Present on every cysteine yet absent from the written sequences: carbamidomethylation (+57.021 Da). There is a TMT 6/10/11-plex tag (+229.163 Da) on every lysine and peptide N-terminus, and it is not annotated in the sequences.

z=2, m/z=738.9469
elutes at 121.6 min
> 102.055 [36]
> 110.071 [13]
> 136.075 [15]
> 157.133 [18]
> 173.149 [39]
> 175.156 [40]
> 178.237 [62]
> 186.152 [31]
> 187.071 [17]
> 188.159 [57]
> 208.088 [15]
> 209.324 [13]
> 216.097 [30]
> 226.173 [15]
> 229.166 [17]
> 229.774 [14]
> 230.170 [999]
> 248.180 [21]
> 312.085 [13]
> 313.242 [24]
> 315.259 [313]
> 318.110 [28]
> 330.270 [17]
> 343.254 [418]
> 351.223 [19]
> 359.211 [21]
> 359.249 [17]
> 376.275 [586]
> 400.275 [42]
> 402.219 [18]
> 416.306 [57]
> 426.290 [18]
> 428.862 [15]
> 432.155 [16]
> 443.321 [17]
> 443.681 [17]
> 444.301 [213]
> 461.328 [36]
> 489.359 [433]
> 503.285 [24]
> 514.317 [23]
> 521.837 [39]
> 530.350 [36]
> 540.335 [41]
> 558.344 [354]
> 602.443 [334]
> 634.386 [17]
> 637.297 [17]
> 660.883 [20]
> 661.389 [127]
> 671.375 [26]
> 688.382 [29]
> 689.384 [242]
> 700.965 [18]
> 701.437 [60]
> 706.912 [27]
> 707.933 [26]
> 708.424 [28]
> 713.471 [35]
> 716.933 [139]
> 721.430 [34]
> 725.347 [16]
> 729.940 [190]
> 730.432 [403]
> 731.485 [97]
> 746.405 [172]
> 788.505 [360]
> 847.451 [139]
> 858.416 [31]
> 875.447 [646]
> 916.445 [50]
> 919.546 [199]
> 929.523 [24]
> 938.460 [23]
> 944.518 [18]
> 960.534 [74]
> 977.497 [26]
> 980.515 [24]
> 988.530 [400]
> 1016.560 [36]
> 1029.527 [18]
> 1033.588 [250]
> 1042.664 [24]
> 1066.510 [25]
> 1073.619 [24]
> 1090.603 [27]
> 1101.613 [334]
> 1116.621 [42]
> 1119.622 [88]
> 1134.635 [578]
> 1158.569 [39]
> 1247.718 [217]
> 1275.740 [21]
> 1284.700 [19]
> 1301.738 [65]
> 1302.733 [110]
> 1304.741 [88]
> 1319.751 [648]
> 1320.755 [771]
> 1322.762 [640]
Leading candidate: LTNMGEILK
Est. probability: 0.99
Mods: only the fixed ones
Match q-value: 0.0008
Protein: 2-iminobutanoate/2-iminopropanoate deaminase (A0ABI7YKF6)
Protein positions: 223-231
Neutral mass: 1475.879 Da
Cleavage: one end was not made by the enzyme
Stretches of unproven order: none
Annotated peaks:
102.06  Imm-E
187.07  internal GE
216.10  internal TN
230.17  cleaved tag
315.26  a1
318.11  internal MGE
343.25  b1
359.25  y1-17
376.28  y1
416.31  a2
426.29  b2-18
432.16  internal NMGE
444.30  b2
489.36  y2
530.35  a3
540.34  b3-18
558.34  b3
602.44  y3
661.39  a4
671.38  b4-18
689.38  b4
713.47  y4-18
729.94  p-18^2
730.43  p-17^2
731.49  y4
746.41  b5
788.51  y5
847.45  a6
858.42  b6-17
875.45  b6
919.55  y6
960.53  a7
988.53  b7
1016.56  y7-17
1033.59  y7
1073.62  a8
1101.61  b8
1116.62  y8-18
1134.64  y8

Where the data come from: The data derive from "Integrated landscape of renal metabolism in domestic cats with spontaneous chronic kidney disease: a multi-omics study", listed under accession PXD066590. The biological material was derived from Felis catus. Conditions of this sample: material: kidney cortex. Enzyme: trypsin. Acquisition instrument: Orbitrap Fusion Lumos.